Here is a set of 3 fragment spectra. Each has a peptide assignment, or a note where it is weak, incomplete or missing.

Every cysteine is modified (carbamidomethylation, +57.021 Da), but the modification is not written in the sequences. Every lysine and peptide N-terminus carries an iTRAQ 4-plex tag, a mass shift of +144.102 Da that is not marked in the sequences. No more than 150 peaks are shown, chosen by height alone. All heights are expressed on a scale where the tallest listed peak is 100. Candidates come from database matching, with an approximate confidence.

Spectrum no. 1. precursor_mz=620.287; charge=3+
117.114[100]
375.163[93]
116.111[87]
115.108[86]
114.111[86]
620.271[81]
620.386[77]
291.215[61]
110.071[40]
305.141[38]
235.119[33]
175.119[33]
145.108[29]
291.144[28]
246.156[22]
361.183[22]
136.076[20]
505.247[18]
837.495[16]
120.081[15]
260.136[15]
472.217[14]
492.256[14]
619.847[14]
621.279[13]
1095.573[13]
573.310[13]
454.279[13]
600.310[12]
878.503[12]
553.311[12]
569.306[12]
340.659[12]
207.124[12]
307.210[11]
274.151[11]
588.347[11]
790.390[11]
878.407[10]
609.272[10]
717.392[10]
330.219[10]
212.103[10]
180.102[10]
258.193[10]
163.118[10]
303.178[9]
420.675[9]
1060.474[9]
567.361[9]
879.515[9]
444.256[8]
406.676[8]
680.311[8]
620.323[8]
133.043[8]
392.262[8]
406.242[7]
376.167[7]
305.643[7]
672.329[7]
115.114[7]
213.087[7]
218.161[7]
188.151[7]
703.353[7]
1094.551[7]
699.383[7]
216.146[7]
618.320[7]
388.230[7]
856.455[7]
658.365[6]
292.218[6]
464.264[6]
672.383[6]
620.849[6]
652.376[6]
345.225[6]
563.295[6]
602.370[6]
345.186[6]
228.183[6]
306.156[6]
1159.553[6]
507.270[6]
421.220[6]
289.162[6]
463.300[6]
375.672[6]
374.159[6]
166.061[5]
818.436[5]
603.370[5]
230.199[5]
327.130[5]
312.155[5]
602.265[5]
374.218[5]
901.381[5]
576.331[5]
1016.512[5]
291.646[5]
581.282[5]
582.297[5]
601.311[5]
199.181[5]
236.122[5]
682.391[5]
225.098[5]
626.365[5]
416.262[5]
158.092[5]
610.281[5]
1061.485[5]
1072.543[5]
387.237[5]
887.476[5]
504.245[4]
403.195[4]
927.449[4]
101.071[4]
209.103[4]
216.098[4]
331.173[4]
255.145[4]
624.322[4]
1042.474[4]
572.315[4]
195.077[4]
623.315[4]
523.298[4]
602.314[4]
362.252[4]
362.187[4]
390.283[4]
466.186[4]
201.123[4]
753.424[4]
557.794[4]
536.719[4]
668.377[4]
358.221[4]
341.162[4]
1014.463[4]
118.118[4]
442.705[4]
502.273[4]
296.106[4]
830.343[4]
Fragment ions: no ion series assigned
Possible sequences: not identified
Neutral mass: 1857.839 Da

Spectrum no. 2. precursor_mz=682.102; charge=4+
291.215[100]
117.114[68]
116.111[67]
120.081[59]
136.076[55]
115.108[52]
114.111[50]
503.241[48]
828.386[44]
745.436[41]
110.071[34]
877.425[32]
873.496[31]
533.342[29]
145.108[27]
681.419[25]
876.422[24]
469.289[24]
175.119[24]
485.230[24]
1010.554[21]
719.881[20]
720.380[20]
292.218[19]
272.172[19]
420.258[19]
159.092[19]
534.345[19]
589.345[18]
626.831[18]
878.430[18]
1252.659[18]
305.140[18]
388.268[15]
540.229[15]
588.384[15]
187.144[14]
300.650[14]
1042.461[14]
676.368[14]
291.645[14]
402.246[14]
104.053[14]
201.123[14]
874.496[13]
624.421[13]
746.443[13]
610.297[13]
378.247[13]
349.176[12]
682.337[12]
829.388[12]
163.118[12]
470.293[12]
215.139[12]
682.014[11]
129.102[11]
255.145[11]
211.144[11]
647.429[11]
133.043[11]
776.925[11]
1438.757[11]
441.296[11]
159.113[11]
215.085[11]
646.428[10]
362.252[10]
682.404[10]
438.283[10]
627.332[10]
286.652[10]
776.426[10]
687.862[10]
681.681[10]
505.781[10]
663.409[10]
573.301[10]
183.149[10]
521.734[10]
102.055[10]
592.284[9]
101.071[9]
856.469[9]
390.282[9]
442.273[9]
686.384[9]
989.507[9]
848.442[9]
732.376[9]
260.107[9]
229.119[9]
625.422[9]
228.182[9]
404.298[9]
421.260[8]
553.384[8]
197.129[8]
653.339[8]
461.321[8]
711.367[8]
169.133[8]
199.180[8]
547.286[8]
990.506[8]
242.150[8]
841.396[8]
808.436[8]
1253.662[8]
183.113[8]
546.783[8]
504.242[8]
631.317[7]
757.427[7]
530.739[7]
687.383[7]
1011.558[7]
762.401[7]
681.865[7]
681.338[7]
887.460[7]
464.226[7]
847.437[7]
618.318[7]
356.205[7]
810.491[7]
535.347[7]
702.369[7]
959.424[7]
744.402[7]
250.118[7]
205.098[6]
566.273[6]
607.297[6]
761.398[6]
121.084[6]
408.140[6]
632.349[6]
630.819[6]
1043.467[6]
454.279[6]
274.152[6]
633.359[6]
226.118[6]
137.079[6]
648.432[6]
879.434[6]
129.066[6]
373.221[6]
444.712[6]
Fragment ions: no ion series assigned
Possible sequences: none found
Neutral mass: 2724.379 Da

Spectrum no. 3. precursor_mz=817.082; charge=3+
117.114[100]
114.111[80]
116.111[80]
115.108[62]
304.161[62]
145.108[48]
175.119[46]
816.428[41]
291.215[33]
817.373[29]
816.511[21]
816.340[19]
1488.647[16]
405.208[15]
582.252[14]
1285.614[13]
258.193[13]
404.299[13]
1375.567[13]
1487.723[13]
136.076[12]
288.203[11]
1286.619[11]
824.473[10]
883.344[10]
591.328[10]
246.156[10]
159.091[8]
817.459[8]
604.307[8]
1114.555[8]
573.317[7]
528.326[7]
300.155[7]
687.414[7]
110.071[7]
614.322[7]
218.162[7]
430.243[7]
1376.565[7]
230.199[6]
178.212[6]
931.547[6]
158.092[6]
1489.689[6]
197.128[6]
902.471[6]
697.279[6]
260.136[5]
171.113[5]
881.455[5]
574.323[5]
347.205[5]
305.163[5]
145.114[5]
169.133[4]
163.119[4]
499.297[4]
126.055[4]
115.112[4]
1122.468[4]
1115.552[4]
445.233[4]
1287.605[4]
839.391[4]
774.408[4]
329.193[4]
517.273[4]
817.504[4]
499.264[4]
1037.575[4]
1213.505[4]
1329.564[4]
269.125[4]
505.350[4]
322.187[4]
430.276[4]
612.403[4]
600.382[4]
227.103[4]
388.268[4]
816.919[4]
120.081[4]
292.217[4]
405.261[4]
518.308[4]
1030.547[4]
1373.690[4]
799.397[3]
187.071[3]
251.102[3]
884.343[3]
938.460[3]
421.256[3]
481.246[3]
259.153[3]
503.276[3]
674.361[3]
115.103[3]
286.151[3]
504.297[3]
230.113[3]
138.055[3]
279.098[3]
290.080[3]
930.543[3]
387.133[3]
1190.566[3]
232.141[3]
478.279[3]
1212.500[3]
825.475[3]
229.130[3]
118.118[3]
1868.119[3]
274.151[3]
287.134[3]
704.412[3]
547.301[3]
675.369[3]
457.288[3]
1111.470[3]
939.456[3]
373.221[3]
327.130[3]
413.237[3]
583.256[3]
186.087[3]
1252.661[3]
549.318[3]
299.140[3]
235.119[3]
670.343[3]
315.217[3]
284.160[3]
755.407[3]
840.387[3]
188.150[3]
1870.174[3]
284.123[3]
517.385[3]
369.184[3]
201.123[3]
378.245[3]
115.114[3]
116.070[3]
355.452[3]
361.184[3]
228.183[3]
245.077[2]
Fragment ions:
175.119  y1
246.156  y2
430.276  y4
600.382  y6
687.414  y7
824.473  y8
1037.575  y10
445.233  b2
670.343  b5
158.092  y1-NH3
229.130  y2-NH3
881.455  y18-H2O 2+
110.071  Imm-H
159.091  Imm-W
145.108  cleaved tag
114.111  reporter
115.103  reporter
115.108  reporter
115.112  reporter
115.114  reporter
116.111  reporter
117.114  reporter
118.118  reporter isotope
825.475  y8 isotope
Possible sequences:
- WNPGASPADTGDVNVHSGIIAAR, good, 90%
Elemental formula: C103[13C]3H165N32[15N]O34
Monoisotopic mass: 2448.2268 Da
Neutral mass: 2448.224 Da

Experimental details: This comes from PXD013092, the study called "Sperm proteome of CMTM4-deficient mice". Organism: Mus musculus. Experimental condition: material: sperm; itraq mix: Cmtm4 knockout and wild type. Protease for the digest: trypsin. Data acquired on Q Exactive.